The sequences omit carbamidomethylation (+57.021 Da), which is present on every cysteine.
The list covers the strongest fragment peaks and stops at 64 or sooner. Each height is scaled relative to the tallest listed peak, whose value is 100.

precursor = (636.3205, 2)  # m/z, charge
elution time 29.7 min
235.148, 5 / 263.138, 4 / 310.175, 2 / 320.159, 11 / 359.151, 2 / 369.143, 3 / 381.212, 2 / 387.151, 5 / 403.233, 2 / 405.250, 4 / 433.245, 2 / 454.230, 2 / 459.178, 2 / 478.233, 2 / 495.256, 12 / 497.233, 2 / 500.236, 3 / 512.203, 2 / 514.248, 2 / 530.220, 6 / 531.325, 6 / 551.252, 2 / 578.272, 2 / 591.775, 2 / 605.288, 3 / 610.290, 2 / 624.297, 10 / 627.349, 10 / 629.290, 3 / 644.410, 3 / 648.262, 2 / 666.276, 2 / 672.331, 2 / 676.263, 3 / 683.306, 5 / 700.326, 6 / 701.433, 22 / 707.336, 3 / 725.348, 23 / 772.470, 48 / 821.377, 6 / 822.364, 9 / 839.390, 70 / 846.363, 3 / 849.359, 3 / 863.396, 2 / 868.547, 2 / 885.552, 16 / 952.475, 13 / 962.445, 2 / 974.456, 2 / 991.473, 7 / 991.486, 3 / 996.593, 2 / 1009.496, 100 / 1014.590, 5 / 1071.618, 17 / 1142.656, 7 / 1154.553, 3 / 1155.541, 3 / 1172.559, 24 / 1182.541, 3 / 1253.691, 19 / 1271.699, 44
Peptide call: VYGINTENAYK
P(correct): 99%
Other candidates: none
Mods: none
Elemental formula: C57H86N14O19
Theoretical neutral mass: 1270.6194 Da
Cleavages seen: 9 of 10
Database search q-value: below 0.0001
Neutral mass: 1270.626 Da
Residues whose order the peaks leave open: Y10-K11
Peak annotations: 235.148 [a2]; 263.138 [b2]; 310.175 [y2]; 320.159 [b3]; 381.212 [y3]; 405.250 [a4]; 433.245 [b4]; 478.233 [y4-NH3]; 495.256 [y4]; 578.272 [y10-NH3^2+]; 624.297 [y5]; 707.336 [y6-H2O]; 725.348 [y6]; 821.377 [y7-H2O]; 822.364 [y7-NH3]; 839.390 [y7]; 952.475 [y8]; 962.445 [b9]; 991.486 [y9-H2O]; 1009.496 [y9]; 1154.553 [y10-H2O]; 1155.541 [y10-NH3]; 1172.559 [y10]
Further peaks fit a co-eluting peptide: EAGEIAGLKVER (2+, m/z 636.35): 387.151 [b4]; 403.233 [y3]; 500.236 [b5]; 531.325 [y4]; 644.410 [y5]; 701.433 [y6]; 772.470 [y7]; 885.552 [y8]; 1014.590 [y9]; 1071.618 [y10]; 1142.656 [y11]

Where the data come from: The sample material stems from Chryseobacterium nematophagum. Sample conditions: material: culture supernatant (secreted proteins); time: overnight culture; extract: TCA precipitation. The proteins underwent trypsin digestion. Run on timsTOF HT.